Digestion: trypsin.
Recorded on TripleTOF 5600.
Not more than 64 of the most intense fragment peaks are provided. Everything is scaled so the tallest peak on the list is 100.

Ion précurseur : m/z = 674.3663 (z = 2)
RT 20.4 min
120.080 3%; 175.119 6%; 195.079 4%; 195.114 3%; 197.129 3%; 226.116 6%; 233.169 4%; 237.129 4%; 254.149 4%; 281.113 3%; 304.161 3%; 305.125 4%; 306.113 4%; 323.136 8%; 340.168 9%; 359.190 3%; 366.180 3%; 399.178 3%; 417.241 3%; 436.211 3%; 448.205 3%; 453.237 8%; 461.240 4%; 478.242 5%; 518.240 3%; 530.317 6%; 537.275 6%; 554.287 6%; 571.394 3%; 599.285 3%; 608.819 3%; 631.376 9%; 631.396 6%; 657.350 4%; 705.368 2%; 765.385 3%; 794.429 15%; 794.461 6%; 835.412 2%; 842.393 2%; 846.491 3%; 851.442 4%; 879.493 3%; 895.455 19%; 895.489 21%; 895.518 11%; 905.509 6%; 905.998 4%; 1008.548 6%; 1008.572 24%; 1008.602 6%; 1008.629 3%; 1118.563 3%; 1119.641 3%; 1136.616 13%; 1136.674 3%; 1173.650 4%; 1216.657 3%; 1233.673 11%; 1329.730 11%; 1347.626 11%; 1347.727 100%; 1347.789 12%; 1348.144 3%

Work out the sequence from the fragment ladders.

The precursor, m/z 674.3663 with charge state 2+, has neutral mass 1346.718 Da.

y series, read from the C-terminus, starting from water plus a proton (19.018):
y1 175.119: +156.101 = R
y2 304.161: +129.042 = E
y3 417.241: +113.080 = L/I
y4 530.317: +113.076 = L/I
y5 631.376: +101.059 = T
y6 794.429: +163.053 = Y
y7 895.489: +101.060 = T
y8 1008.572: +113.083 = L/I
y9 1136.616: +128.044 = Q
y10 1233.673: +97.057 = P
Spacing between the final y ion and MH+: 114.05 = N

The b series goes from the N-terminus, and its starting value is a proton (1.007):
b? 340.168: +339.161 = an open gap
b? 453.237: +113.069 = L/I
b? 554.287: +101.050 = T

Spectrum assigned to NPQLTYTILER (calc. 1346.719 Da). Note that the steps do not separate L from I.

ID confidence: 0.99
Fragment assignments: 175.12 (y1), 304.16 (y2), 417.24 (y3), 530.32 (y4), 631.38 (y5), 794.43 (y6), 895.49 (y7), 1008.57 (y8), 1136.62 (y9), 1233.67 (y10), 340.17 (b3), 453.24 (b4), 554.29 (b5), 1216.66 (y10-NH3), 608.82 (y10-NH3^2+), 195.08 (b2-NH3), 323.14 (b3-NH3), 436.21 (b4-NH3), 537.28 (b5-NH3), 1347.73 (prec)